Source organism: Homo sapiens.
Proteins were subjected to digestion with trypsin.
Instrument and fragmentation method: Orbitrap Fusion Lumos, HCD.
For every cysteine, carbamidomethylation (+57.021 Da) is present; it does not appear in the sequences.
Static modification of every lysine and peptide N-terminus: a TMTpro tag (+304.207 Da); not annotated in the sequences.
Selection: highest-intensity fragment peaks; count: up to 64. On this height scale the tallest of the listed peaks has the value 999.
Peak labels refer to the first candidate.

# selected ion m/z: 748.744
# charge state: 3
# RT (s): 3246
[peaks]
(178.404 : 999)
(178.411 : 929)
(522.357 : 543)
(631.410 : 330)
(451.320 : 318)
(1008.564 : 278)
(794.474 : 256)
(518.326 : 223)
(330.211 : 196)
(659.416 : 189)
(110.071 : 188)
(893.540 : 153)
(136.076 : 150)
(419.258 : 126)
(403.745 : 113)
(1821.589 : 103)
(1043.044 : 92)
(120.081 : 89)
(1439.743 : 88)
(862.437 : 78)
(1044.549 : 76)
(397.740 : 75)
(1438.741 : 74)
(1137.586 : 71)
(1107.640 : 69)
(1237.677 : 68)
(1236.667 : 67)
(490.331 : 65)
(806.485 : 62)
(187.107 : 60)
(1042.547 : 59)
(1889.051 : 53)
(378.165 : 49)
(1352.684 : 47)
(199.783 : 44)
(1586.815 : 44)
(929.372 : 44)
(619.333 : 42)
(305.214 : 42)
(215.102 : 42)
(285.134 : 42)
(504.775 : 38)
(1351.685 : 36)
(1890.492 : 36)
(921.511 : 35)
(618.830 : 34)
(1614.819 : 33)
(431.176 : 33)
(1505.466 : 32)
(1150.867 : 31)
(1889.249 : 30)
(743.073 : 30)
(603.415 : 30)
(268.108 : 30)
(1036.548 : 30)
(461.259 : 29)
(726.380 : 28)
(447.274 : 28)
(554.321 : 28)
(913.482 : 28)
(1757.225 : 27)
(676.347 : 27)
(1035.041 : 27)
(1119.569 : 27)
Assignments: y1 = 451.32; y2 = 522.36; y3 = 659.42; y3^2+ = 330.21; y4 = 806.49; y4^2+ = 403.75; y5 = 921.51; y5^2+ = 461.26; y6^2+ = 504.78; y7 = 1137.59; y8^2+ = 618.83; y9 = 1351.69; y9^2+ = 676.35; y13^2+ = 913.48; b1 = 419.26; b2 = 518.33; b3 = 631.41; b4 = 794.47; b5 = 893.54; b6 = 1008.56; b7 = 1107.64; b10 = 1438.74; y7-H2O = 1119.57; a2 = 490.33; a3 = 603.42; precursor-NH3^3+ = 743.07; int. VD-CO = 187.11; int. VD = 215.10; int. FH = 285.13; int. YVD = 378.17; int. DVES = 431.18; immonium H = 110.07; immonium F = 120.08; immonium Y = 136.08; whole tag = 305.21; y8^2+ 13C = 619.33; y9 13C = 1352.68; b10 13C = 1439.74
Best hit: NVLYVDVESDFHAK
Confidence: very strong, 99%
Not ruled out: -
Formula: C90[13C]14H160N20[15N]4O30
Theoretical neutral mass: 2243.2083 Da
Explained intensity: 58%
Bonds covered: 13 of 13
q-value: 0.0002
Taxon: Homo sapiens
Neutral mass: 2243.210 Da